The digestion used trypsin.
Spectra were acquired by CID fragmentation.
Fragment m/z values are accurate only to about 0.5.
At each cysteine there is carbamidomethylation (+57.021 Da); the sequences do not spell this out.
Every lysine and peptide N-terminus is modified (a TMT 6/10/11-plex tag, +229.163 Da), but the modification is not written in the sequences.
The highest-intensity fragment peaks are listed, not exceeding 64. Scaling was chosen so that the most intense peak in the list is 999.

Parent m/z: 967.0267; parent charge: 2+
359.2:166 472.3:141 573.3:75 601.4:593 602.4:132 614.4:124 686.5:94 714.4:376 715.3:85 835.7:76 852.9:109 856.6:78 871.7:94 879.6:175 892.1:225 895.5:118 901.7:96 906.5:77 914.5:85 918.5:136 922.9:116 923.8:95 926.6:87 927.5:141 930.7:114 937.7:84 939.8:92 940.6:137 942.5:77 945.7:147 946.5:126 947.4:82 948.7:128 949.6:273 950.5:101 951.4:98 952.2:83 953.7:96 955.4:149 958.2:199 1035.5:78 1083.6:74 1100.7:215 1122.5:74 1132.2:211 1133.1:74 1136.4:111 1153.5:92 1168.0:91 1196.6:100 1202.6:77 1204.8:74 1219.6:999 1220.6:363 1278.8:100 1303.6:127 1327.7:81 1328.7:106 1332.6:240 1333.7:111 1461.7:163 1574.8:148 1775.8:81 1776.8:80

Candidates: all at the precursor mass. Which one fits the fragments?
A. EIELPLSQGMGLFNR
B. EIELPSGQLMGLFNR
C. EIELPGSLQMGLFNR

It's B: EIELPSGQLMGLFNR. Ion types: b and y; matched: 12 for A, 14 for B and 12 for C.

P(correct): 0.99
Fragment matches: 1219.6 (y11); 601.4 (b3); 714.4 (b4); 1220.6 (y11 13C); 1332.6 (y12); 958.2 (precursor-H2O(2+)); 359.2 (b1); 1461.7 (y13); 955.4 (b7); 1574.8 (y14); 472.3 (b2); 927.5 (a7); 602.4 (b3 13C); 1333.7 (y12 13C); 1196.6 (b9); 686.5 (a4); 715.3 (b4 13C); 1327.7 (b10); 1035.5 (y9); 1202.6 (y11-NH3); 573.3 (a3); 1122.5 (y10); 1083.6 (b8)